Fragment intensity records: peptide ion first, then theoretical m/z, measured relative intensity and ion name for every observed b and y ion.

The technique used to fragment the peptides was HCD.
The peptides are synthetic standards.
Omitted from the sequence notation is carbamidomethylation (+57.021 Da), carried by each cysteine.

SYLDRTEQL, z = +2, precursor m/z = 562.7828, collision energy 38
132.102 24 y(1)
251.103 25 b(2)
260.160 3 y(2)
635.315 7 b(5)
646.352 18 y(5)
736.362 5 b(6)
761.379 60 y(6)
865.405 23 b(7)
874.463 100 y(7)
993.464 11 b(8)

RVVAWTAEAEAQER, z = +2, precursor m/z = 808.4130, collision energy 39
175.119 100 y(1)
304.162 7 y(2)
355.245 4 b(3)
426.282 6 b(4)
432.220 4 y(3)
457.248 3 b(8)^2
503.257 27 y(4)
612.362 8 b(5)
632.300 3 y(5)
703.337 17 y(6)
784.446 14 b(7)
832.380 6 y(7)
903.417 12 y(8)
913.489 25 b(8)
984.526 8 b(9)
1004.464 16 y(9)
1113.569 22 b(10)
1184.606 8 b(11)
1190.544 14 y(10)
1261.581 14 y(11)
1312.664 4 b(12)
1360.649 12 y(12)
1441.707 6 b(13)
1459.718 14 y(13)

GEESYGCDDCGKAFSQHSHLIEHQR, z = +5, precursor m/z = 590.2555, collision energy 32
175.119 30 y(1)
187.071 88 b(2)
303.178 16 y(2)
316.114 11 b(3)
440.236 33 y(3)
466.757 9 y(7)^2
510.273 16 y(8)^2
530.603 7 y(13)^3
569.279 44 y(4)
578.802 21 y(9)^2
592.308 9 y(15)^3
645.652 32 y(16)^3
682.363 37 y(5)
683.994 22 y(17)^3
722.336 77 y(18)^3
759.882 17 y(12)^2
775.680 35 y(19)^3
794.687 100 y(20)^3
887.958 14 y(15)^2
932.506 12 y(7)

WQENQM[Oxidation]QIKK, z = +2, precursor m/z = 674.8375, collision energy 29
147.113 28 y(1)
275.208 27 y(2)
315.145 50 b(2)
444.188 6 b(3)
516.350 9 y(4)
517.769 5 y(8)^2
581.798 27 y(9)^2
663.386 9 y(5)
905.487 32 y(7)
1034.530 100 y(8)

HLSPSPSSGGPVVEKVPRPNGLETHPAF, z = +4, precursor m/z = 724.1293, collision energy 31
166.086 7 y(1)
237.123 7 y(2)
251.150 98 b(2)
334.176 100 y(3)
338.182 30 b(3)
397.196 4 b(8)^2
454.217 14 b(10)^2
471.235 4 y(4)
502.743 9 b(11)^2
522.267 35 b(5)
552.278 5 b(12)^2
572.283 5 y(5)
597.656 4 y(16)^3
663.030 13 y(18)^3
668.344 17 y(12)^2
701.044 4 y(20)^3
706.352 28 b(7)
717.878 12 y(13)^2
730.381 12 b(15)^2
781.926 22 y(14)^2
791.417 45 y(23)^3
808.427 5 b(24)^3
814.409 9 y(7)
820.427 12 y(24)^3
846.447 30 y(15)^2
850.405 8 b(9)
852.778 13 y(25)^3
854.114 5 b(25)^3
871.431 6 y(8)
881.789 26 y(26)^3
895.981 31 y(16)^2
907.427 44 b(10)
919.484 8 y(27)^3
945.515 11 y(17)^2
994.042 17 y(18)^2
1012.040 5 b(20)^2
1022.552 10 y(19)^2
1051.063 7 y(20)^2
1094.579 8 y(21)^2
1103.548 15 b(12)
1138.095 6 y(22)^2
1161.614 4 b(23)^2
1186.621 12 y(23)^2
1335.680 6 y(12)

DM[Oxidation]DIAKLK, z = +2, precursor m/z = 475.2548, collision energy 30
147.113 37 y(1)
260.197 30 y(2)
263.070 37 b(2)
286.710 1 y(5)^2
344.224 1 y(6)^2
378.097 41 b(3)
388.292 17 y(3)
417.741 25 y(7)^2
459.329 58 y(4)
491.181 9 b(4)
562.218 6 b(5)
572.413 33 y(5)
687.440 100 y(6)
803.397 10 b(7)

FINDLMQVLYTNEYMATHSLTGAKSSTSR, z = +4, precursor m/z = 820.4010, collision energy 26
175.119 22 y(1)
261.160 64 b(2)
375.203 12 b(3)
490.230 47 b(4)
603.314 29 b(5)
647.643 11 y(18)^3
666.847 12 y(13)^2
681.325 36 y(19)^3
702.365 30 y(14)^2
734.354 16 b(6)
735.680 30 y(20)^3
767.886 44 y(15)^2
773.374 35 y(21)^3
793.416 60 y(8)
806.397 51 y(22)^3
849.083 17 y(23)^3
849.417 73 y(16)^2
862.413 17 b(7)
892.763 37 y(24)^3
894.464 21 y(9)
913.939 22 y(17)^2
961.481 36 b(8)
968.800 16 y(26)^3
970.960 42 y(18)^2
1006.815 25 y(27)^3
1021.484 79 y(19)^2
1074.565 12 b(9)
1103.016 100 y(20)^2
1159.558 78 y(21)^2
1209.092 35 y(22)^2
1273.121 18 y(23)^2
1307.620 10 b(23)^2

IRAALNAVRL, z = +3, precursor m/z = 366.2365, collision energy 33
132.102 14 y(1)
206.637 3 b(4)^2
270.192 16 b(2)
288.203 19 y(2)
341.230 24 b(3)
387.271 29 y(3)
412.267 100 b(4)
458.309 39 y(4)
525.351 30 b(5)
572.352 38 y(5)
639.394 13 b(6)

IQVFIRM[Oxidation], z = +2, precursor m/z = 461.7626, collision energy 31
166.053 3 y(1)
242.150 67 b(2)
291.657 7 y(4)^2
322.154 13 y(2)
341.218 7 b(3)
405.221 1 y(6)^2
435.238 13 y(3)
582.307 53 y(4)
681.375 100 y(5)
757.472 1 b(6)
809.434 19 y(6)

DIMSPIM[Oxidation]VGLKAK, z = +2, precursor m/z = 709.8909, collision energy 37
147.113 10 y(1)
218.150 16 y(2)
229.118 100 b(2)
346.245 17 y(3)
360.159 24 b(3)
381.731 1 y(7)^2
438.273 2 y(8)^2
447.191 7 b(4)
459.329 8 y(4)
486.799 37 y(9)^2
516.350 30 y(5)
530.315 15 y(10)^2
595.835 2 y(11)^2
615.419 27 y(6)
762.454 36 y(7)
875.538 10 y(8)
972.591 44 y(9)
1059.623 24 y(10)
1190.664 13 y(11)